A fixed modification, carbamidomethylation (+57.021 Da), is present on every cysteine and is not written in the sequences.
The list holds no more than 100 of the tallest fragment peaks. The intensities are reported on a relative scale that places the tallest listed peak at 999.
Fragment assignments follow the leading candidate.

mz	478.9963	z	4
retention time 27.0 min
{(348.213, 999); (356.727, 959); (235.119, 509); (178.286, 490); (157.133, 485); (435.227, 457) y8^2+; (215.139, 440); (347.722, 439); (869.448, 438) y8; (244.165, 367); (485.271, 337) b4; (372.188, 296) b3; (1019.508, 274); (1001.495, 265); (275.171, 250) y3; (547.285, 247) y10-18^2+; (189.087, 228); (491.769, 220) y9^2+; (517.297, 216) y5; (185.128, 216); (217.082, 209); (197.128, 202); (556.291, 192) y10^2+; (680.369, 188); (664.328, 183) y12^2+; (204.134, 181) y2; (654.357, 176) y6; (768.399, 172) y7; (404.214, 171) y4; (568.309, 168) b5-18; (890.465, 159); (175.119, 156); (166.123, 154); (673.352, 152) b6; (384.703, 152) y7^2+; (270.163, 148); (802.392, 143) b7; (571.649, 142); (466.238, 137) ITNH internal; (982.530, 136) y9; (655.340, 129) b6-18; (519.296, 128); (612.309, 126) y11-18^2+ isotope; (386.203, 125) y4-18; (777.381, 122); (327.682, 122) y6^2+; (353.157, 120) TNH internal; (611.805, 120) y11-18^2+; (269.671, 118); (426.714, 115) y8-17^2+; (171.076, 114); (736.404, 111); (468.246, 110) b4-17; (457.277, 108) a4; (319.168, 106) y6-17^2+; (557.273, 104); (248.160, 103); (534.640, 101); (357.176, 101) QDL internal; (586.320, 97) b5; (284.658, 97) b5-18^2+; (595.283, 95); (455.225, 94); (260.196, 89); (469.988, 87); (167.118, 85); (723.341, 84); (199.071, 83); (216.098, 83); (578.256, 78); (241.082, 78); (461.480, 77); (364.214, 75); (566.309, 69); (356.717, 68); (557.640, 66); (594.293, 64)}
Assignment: KQDLTSEEITNHIEAGK (almost certain, 99%)
Monoisotopic mass: 1911.9538 Da; Precursor mass error: +1.2 ppm; Backbone bonds with an ion: 13 of 16; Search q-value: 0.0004; Source protein: Recombination-associated protein RdgC (rdgC, Q8XEA1); Location: 211-227; Precursor neutral mass: 1911.956 Da

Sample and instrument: In terms of species, the sample is from Escherichia coli. Cleaved with trypsin. MS instrument: Orbitrap Fusion Lumos.